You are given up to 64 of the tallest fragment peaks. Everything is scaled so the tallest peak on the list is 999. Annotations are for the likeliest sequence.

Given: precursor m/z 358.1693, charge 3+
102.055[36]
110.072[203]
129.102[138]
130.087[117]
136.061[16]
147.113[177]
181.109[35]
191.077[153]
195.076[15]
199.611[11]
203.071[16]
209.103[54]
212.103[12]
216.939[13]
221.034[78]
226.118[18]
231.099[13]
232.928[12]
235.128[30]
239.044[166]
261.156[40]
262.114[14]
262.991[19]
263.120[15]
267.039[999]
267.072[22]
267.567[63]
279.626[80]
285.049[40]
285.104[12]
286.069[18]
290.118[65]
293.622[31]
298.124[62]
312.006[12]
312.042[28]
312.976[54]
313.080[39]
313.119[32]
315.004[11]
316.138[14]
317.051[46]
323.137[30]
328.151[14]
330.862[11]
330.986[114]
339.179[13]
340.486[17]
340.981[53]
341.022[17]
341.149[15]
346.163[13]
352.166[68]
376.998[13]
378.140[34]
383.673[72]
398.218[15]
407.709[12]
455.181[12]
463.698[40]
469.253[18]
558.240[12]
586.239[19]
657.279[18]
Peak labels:
y1	147.113
y2	261.156
y3	398.218
y3^2	199.611
y4	469.253
y4^2	235.128
y6^2	339.179
y7^2	407.709
b8^2	463.698
y1-H2O	129.102
y1-NH3	130.087
b3-H2O	378.140
b5-H2O	586.239
b5-H2O^2	293.622
b6-H2O	657.279
b8-NH3^2	455.181
a1	102.055
a2	231.099
parent-H2O^3	352.166
HAH internal	346.163
immonium H	110.072
Suggested sequence: EEHAHAHNK, 99%
Modified residues: none
Molecular formula: C44H65N17O15
Precursor mass error: +1.4 ppm
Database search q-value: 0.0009
Source protein: L-lactate dehydrogenase A chain (LDHA, P00340)
Location: 14-22
Species: Gallus gallus
Observed mass: 1071.486 Da
Residues the ladder does not order: A4-H5

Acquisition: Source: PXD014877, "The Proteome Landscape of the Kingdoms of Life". The protease here was trypsin. Instrument = Q Exactive; fragmentation = HCD.